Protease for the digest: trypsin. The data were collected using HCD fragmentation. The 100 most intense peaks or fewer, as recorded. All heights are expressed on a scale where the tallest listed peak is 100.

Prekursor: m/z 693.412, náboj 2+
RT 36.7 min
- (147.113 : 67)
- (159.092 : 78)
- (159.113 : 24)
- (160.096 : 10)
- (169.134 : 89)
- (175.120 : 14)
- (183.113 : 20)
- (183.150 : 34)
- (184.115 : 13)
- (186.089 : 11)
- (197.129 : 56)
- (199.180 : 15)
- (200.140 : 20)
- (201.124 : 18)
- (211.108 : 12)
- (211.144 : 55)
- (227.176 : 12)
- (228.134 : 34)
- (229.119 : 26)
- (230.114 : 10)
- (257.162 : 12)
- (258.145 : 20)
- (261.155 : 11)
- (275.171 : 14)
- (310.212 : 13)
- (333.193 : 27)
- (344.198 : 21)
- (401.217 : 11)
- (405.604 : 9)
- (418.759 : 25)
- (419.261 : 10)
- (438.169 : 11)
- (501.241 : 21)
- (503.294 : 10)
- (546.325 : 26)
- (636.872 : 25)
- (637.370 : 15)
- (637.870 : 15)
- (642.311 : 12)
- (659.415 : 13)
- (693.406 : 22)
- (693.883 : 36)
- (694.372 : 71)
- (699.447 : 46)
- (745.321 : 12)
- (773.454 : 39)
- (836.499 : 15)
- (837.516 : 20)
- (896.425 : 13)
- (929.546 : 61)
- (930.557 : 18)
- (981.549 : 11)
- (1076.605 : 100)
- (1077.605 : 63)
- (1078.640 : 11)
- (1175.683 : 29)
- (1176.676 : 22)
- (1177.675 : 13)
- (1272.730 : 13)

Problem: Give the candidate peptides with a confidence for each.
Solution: IPVFGVNIGTIQK
Confidence: almost certain
Other possibilities: nothing close

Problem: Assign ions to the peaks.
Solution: 147.113 y1+, 169.134 internal PV-CO, 183.150 a2+, 197.129 internal PV, 200.140 internal NI-CO, 211.144 b2+, 228.134 internal NI, 257.162 y2-H2O+, 258.145 y2-NH3+, 275.171 y2+, 310.212 b3+, 344.198 internal PVF, 401.217 internal PVFG, 546.325 y5+, 636.872 y12++, 637.370 y12++ isotope, 637.870 y12++ 2nd isotope, 659.415 y6+, 773.454 y7+, 929.546 y9+, 930.557 y9+ isotope, 981.549 b10-NH3+, 1076.605 y10+, 1077.605 y10+ isotope, 1175.683 y11+, 1272.730 y12+

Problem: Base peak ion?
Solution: The annotation at m/z 1076.605 is y10+, which stands for the last 10 residues (FGVNIGTIQK), charge 1+.

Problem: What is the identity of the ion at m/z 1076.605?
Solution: The m/z 1076.605 peak is y10+, meaning the last 10 residues (FGVNIGTIQK), charge 1+.

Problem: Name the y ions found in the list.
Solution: y1, y2, y5, y6, y7, y9, y10, y11 and y12.